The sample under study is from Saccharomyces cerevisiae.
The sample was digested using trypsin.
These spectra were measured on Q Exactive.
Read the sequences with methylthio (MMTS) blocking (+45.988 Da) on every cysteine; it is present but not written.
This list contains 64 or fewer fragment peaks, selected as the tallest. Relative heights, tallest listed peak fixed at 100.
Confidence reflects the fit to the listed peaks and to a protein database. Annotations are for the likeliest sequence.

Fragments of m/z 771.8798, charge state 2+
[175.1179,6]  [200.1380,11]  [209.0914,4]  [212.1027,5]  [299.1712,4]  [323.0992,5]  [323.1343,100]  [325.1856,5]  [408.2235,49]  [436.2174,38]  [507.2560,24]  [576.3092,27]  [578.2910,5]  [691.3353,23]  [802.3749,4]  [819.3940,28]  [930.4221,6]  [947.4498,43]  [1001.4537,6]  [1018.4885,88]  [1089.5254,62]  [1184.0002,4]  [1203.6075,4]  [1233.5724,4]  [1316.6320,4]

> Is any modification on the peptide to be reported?
None.

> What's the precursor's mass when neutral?
Subtract 1.00728 from the m/z and multiply the result by 2: 1541.745 Da.

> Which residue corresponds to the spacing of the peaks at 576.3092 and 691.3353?
A difference of 115.0261 is observed; it matches aspartate (D), residue mass 115.0269.

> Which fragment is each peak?
175.12 (y1), 576.31 (y5), 691.34 (y6), 819.39 (y7), 947.45 (y8), 1018.49 (y9), 1089.53 (y10), 930.42 (y8-NH3), 1001.45 (y9-NH3), 209.09 (b2-H2O), 323.13 (b3-H2O), 436.22 (b4-H2O), 507.26 (b5-H2O), 578.29 (b6-H2O), 212.10 (PN internal), 299.17 (NLA internal), 325.19 (PNL internal)

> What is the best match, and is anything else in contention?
{"EPNLAAQQDSTNVR": "99%"}

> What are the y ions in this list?
y1, y5, y6, y7, y8, y9 and y10.

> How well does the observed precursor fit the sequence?
A theoretical m/z of 771.8790 puts the error at +1.1 ppm.

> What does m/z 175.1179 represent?
At m/z 175.1179 the ion is y1, which denotes the last residue (R), charge 1+.